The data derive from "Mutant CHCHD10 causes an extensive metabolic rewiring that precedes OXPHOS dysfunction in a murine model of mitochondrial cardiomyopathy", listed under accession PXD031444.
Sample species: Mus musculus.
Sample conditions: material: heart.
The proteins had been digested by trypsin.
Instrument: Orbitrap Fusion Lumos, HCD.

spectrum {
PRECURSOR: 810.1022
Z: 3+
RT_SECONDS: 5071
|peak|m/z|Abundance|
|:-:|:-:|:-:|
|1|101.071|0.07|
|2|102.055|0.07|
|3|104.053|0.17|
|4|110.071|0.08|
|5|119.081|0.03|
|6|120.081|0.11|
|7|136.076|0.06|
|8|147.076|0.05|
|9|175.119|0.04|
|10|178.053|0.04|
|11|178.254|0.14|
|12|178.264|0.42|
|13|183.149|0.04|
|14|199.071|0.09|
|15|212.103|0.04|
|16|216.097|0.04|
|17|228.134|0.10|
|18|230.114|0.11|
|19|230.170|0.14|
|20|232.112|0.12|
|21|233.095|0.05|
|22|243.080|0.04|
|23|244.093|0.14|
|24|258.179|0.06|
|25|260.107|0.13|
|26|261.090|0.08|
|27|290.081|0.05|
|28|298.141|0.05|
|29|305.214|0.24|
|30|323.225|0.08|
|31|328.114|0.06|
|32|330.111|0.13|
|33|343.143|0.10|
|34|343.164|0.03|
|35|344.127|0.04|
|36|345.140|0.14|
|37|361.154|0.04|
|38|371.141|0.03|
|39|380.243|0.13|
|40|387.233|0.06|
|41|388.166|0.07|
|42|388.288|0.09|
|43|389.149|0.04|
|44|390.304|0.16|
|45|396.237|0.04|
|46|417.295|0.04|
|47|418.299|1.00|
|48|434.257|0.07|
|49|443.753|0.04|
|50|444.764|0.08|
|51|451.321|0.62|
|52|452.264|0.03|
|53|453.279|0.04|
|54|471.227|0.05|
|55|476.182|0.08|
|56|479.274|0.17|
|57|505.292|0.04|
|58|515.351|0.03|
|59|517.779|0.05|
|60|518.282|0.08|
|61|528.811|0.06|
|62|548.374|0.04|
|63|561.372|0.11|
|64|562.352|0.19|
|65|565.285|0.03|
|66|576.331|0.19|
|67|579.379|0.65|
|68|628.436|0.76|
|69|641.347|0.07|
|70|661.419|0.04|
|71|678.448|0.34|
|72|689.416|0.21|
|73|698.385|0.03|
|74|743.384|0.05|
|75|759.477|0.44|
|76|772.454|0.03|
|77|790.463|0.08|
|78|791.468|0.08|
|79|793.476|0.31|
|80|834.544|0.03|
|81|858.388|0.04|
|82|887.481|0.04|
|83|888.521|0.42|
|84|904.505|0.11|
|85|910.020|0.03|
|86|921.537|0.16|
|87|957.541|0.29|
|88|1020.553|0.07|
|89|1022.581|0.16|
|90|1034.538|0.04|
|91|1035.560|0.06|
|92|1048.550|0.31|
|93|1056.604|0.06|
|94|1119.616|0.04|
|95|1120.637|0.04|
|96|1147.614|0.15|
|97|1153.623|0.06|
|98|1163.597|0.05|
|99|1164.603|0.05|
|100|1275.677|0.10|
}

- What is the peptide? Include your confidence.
  #1 (tmtpro)-LPLMEC(cam)VQMTQDVQK(tmtpro) 0.99

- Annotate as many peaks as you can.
  418.299: b1, 628.436: b3, 579.379: y2, 451.321: y1, 759.477: b4, 888.521: b5, 678.448: y3, 793.476: y4, 1048.550: b6, 305.214: whole tag, 562.352: y2-NH3, 104.053: imm M, 390.304: a1, 1022.581: y6, 921.537: y5, 1147.614: b7, 244.093: int QD, 345.140: int TQD, 260.107: int C(cam)V, 232.112: int C(cam)V-CO, 561.372: y2-H2O, 904.505: y5-NH3, 230.114: int TQ, 228.134: int VQ, 343.143: int QMT-H2O, 1275.677: b8, 476.182: int MTQD, 261.090: int ME, 102.055: imm E, 1020.553: a6, 641.347: y8++, 101.071: imm Q, 388.166: int C(cam)VQ, 1153.623: y7, 233.095: int MT, 471.227: int PLME, 290.081: int EC(cam), 361.154: int QMT, 212.103: int TQ-H2O, 243.080: int ME-H2O, 389.149: int EC(cam)V, 661.419: y3-NH3, 216.097: int QD-CO, 343.164: int QDV, 371.141: int EC(cam)V-H2O, 452.264: y5-H2O++, 515.351: b2

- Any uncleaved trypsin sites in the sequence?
  None present.

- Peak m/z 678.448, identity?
  The ion y3 accounts for m/z 678.448: the last 3 residues (VQK), charge 1+.

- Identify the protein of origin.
  ATP-dependent 6-phosphofructokinase, platelet type (Pfkp, Q9WUA3), residues 354 to 368.